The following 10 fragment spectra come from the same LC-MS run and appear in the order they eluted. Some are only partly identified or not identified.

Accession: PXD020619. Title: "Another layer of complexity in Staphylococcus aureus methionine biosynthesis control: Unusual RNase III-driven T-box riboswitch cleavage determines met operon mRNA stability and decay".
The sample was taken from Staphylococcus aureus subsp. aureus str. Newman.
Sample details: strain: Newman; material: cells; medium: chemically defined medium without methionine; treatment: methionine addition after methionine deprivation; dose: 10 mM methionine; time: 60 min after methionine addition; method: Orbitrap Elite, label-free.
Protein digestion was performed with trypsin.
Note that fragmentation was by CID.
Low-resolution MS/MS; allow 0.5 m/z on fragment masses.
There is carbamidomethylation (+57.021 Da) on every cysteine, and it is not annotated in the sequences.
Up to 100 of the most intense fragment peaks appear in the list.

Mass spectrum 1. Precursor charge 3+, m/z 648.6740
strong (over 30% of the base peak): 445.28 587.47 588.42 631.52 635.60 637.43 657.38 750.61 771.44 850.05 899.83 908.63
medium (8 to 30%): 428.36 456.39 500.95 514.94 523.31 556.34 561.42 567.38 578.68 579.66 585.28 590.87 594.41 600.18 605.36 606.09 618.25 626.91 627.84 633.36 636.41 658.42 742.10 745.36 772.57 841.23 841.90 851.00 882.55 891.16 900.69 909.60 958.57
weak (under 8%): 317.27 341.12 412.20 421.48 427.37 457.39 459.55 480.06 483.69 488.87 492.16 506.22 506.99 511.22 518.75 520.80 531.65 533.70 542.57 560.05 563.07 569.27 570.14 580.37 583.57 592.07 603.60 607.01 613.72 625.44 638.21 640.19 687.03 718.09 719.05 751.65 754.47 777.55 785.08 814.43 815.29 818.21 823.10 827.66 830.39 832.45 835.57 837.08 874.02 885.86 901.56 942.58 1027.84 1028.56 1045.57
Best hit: KGNRPGFSNSKNPDQAVK
Confidence: 0.99
Not ruled out: nothing close
Chemical formula: C82H134N28O27
Peak assignments:
y3+: 317.27
y4-NH3+ or a4+: 428.36
y4+: 445.28
b4+: 456.39
b14+++: 500.95
b10++: 523.31
b11++: 587.47
y11++: 594.41
b17+++ or y17-H2O+++: 600.18
b12-H2O++: 635.60
y6+: 657.38
y6+ M+1: 658.42
y14++: 745.36
b14++: 750.61
y7+: 771.44
y7+ M+1: 772.57
b16++: 850.05
y8-NH3+: 882.55
b17++: 899.83
y17++: 908.63
b9+: 958.57
b10+: 1045.57

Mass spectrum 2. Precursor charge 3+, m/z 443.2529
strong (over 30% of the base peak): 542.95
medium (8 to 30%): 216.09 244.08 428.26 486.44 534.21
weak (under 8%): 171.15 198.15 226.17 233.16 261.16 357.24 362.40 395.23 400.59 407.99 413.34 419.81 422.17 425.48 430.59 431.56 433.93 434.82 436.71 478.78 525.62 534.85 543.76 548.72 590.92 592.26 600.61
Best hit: (+42.01)-TNIKELTEIPK
Confidence: 0.75
Not ruled out: something unlisted - 0.25
Peak assignments:
y2+: 244.08
b8++ or y4+: 486.44
b9-H2O++ or b9-NH3++: 534.21
b9++: 542.95

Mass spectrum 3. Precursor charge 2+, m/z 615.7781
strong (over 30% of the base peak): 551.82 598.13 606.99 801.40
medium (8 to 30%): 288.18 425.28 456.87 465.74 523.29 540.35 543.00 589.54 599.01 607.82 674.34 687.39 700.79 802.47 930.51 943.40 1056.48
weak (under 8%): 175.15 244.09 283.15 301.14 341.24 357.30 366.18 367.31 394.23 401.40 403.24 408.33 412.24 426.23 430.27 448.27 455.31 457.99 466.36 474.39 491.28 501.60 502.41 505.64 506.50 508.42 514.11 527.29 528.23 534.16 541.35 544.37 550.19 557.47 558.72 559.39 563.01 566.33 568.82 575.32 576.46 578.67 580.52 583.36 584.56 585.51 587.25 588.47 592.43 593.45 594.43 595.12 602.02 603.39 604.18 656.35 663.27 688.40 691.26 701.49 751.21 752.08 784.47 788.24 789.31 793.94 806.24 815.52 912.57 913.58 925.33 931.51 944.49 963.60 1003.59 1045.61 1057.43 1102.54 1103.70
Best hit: GAGDENFDHLR
Confidence: 0.99
Not ruled out: nothing close
Chemical formula: C51H75N17O19
Peak assignments:
y1+: 175.15
y2+: 288.18
b4+: 301.14
b5-H2O+: 412.24
y3+: 425.28
y3+ M+1: 426.23
b5+: 430.27
y7-H2O++: 456.87
y7++: 465.74
y4-NH3+ or y8++: 523.29
b6-NH3+: 527.29
b6-NH3+ M+1: 528.23
y4+: 540.35
y4+ M+1: 541.35
y9-H2O++: 543.00
b6+: 544.37
y9++: 551.82
parent-H2O++: 606.99
b7-NH3+: 674.34
y5+: 687.39
y5+ M+1: 688.40
b7+: 691.26
y6-NH3+: 784.47
b8-H2O+: 788.24
y6+: 801.40
y6+ M+1: 802.47
b8+: 806.24
y7+: 930.51
y7+ M+1: 931.51
b9+: 943.40
b9+ M+1: 944.49
b10+: 1056.48
b10+ M+1: 1057.43
y9+: 1102.54
y9+ M+1: 1103.70

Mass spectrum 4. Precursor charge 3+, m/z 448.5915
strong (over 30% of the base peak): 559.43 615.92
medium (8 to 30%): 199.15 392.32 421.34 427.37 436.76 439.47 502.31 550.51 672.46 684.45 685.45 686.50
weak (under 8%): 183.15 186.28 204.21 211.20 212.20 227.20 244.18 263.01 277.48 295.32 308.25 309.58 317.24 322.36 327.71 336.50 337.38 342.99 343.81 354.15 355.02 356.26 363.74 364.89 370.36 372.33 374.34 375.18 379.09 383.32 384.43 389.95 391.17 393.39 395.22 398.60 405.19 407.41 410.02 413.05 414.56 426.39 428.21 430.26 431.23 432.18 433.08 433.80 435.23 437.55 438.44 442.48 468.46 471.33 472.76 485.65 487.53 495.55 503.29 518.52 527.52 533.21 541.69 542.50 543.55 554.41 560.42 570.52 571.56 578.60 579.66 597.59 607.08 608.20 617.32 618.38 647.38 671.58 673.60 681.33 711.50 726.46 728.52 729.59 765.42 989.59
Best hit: LLKLEEM(+15.99)VQPK
Confidence: 0.70
Not ruled out: LIKLEEM(+15.99)VQPK - 0.30
Mass alone cannot separate the I and L versions.
Peak assignments (best match):
a2+: 199.15
y2+: 244.18
b6++: 363.74
y3+: 372.33
y4+: 471.33
y8++: 495.55
y9-H2O++ or b9++: 550.51
y9++: 559.43
y10++: 615.92
y5+: 618.38
b6+: 726.46

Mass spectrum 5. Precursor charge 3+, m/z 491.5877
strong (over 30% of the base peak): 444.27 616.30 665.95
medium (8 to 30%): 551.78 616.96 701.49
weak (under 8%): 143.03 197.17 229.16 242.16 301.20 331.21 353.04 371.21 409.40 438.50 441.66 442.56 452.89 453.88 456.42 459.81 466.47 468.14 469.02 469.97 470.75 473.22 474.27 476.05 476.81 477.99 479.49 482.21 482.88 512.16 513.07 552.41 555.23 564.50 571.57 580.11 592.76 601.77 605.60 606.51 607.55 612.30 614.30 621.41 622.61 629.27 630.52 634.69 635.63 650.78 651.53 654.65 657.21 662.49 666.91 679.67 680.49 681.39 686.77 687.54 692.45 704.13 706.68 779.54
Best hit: AAVELAQEWRGDK
Confidence: 0.99
Not ruled out: nothing close
Chemical formula: C64H101N19O21
Peak assignments:
b3+: 242.16
y11+++: 444.27
y7++: 459.81
y12+++: 468.14
y9++: 551.78
y10++: 616.30
y11++: 665.95
y12++: 701.49

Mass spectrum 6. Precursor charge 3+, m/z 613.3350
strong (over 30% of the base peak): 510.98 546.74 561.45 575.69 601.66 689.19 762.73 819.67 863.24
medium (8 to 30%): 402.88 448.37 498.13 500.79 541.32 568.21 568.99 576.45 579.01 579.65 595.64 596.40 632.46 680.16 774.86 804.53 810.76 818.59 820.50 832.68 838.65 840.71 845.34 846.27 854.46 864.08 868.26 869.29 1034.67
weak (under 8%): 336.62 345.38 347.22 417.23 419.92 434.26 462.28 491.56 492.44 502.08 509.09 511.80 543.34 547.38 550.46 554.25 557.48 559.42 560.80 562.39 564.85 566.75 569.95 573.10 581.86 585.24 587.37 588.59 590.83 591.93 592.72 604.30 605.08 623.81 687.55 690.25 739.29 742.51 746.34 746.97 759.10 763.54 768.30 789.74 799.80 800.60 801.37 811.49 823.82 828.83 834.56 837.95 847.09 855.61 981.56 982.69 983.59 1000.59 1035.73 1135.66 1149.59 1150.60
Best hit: LSNFLKDSEDKLTSIK
Confidence: 0.99
Not ruled out: nothing close
Chemical formula: C81H136N20O28
Peak assignments:
y3+: 347.22
y7++: 402.88
y4+: 448.37
b4+: 462.28
b13+++: 498.13
y9++: 510.98
y14+++: 546.74
y5+: 561.45
y5+ M+1: 562.39
y10++: 568.21
b10++ or y15+++: 575.69
y11++: 632.46
y12-H2O++: 680.16
y12++: 689.19
y13++: 762.73
y7+: 804.53
y14-H2O++: 810.76
b7+: 818.59
y14++: 819.67
y15++: 863.24
b9+: 1034.67
b9+ M+1: 1035.73
y10+: 1135.66
b10+: 1149.59

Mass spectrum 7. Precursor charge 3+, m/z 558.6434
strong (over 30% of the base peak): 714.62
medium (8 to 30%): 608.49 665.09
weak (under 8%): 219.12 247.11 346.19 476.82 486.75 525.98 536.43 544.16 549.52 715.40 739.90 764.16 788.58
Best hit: FVVIQDQALRDELK
Confidence: 0.90
Not ruled out: nothing close
Chemical formula: C75H124N20O23
Peak assignments:
a2+: 219.12
b2+: 247.11
b3+: 346.19
y12+++: 476.82
y10++: 608.49
y11++: 665.09
y12++: 714.62
y13++: 764.16

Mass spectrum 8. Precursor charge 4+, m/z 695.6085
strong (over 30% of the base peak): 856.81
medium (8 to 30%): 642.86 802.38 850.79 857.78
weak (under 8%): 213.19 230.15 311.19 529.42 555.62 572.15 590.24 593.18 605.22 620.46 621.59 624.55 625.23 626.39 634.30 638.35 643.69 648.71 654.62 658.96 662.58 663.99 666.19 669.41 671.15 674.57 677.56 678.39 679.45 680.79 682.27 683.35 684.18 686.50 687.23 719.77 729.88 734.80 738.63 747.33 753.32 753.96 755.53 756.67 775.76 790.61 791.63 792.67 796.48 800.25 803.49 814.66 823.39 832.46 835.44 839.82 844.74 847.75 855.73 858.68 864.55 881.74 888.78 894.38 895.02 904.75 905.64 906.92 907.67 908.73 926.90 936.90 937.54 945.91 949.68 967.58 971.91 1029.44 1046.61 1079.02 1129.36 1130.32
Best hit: VLYM(+15.99)TVDEVSDEKVHNIITTLSEK
Confidence: 0.99
Not ruled out: nothing close
Chemical formula: C121H199N29O43S
Peak assignments:
y6+: 678.39
y6+ M+1: 679.45
y18+++: 686.50
y7+: 791.63
y7+ M+1: 792.67
y21+++: 802.38
y22-H2O+++ or y22-NH3+++: 850.79
y22+++: 856.81
y20++: 1129.36

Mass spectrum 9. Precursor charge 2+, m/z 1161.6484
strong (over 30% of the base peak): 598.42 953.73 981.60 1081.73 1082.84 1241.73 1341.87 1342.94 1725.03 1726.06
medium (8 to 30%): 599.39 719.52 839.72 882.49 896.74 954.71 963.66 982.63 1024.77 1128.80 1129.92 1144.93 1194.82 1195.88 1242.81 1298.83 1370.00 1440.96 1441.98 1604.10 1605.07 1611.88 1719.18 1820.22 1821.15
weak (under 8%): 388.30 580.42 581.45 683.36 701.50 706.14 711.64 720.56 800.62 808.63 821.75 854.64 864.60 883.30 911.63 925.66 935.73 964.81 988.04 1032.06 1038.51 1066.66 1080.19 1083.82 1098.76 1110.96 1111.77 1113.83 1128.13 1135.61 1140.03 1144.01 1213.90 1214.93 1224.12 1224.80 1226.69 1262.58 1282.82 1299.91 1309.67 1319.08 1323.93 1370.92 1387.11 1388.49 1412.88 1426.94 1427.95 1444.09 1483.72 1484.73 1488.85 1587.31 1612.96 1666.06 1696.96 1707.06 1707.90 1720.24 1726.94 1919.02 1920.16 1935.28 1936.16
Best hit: FKQVTDYVFIGAGGGAIPLLQK
Confidence: 0.99
Not ruled out: nothing close
Chemical formula: C110H172N26O29
Peak assignments:
y3+: 388.30
y5-H2O+: 580.42
y5-NH3+: 581.45
y5+: 598.42
y5+ M+1: 599.39
b6-H2O+: 701.50
y6+: 711.64
b6+: 719.52
b6+ M+1: 720.56
y8+: 839.72
a7+: 854.64
b7-H2O+: 864.60
b7+: 882.49
b7+ M+1: 883.30
y9+: 896.74
y10-H2O+: 935.73
y10+: 953.73
y10+ M+1: 954.71
b8-H2O+: 963.66
b8-H2O+ M+1: 964.81
b8+: 981.60
b8+ M+1: 982.63
y11+: 1024.77
y12+: 1081.73
y12+ M+1: 1082.84
b9-NH3+: 1111.77
b9+: 1128.80
b9+ M+1: 1129.92
y13+: 1194.82
y13+ M+1: 1195.88
a10+: 1213.90
b10-NH3+: 1224.80
b10+: 1241.73
b10+ M+1: 1242.81
b11+: 1298.83
b11+ M+1: 1299.91
y14-H2O+: 1323.93
y14+: 1341.87
y14+ M+1: 1342.94
b12+: 1370.00
b12+ M+1: 1370.92
b13+: 1426.94
b13+ M+1: 1427.95
y15+: 1440.96
y15+ M+1: 1441.98
y16+: 1604.10
y16+ M+1: 1605.07
b16+: 1611.88
b16+ M+1: 1612.96
b17-H2O+: 1707.06
y17+: 1719.18
y17+ M+1: 1720.24
b17+: 1725.03
b17+ M+1: 1726.06
y18+: 1820.22
y18+ M+1: 1821.15
b19+: 1935.28
b19+ M+1: 1936.16

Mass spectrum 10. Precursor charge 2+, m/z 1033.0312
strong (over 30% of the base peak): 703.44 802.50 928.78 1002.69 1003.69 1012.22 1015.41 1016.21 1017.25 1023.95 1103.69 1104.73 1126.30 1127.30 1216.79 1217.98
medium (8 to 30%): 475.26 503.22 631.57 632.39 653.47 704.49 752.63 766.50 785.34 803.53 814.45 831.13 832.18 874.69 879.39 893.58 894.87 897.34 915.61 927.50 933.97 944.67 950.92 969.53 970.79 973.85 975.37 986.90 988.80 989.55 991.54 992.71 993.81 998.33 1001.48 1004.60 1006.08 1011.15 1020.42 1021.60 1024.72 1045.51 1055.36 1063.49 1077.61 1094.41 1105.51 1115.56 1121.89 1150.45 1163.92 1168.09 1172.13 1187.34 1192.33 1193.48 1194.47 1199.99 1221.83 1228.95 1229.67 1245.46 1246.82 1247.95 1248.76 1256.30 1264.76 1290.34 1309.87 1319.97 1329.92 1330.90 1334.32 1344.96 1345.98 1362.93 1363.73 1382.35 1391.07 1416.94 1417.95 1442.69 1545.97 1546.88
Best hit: QNNYESLLTSIVSNNIGAK
Confidence: 0.99
Not ruled out: nothing close
Chemical formula: C88H145N25O32
Peak assignments:
b4-NH3+: 503.22
b5-NH3+: 632.39
y7+: 703.44
y7+ M+1: 704.49
y8+: 802.50
y8+ M+1: 803.53
y9+: 915.61
y10+: 1002.69
y10+ M+1: 1003.69
parent-H2O++: 1023.95
b9+: 1063.49
y11+: 1103.69
y11+ M+1: 1104.73
y12+: 1216.79
y12+ M+1: 1217.98
y13+: 1329.92
y14+: 1416.94
y14+ M+1: 1417.95
y15+: 1545.97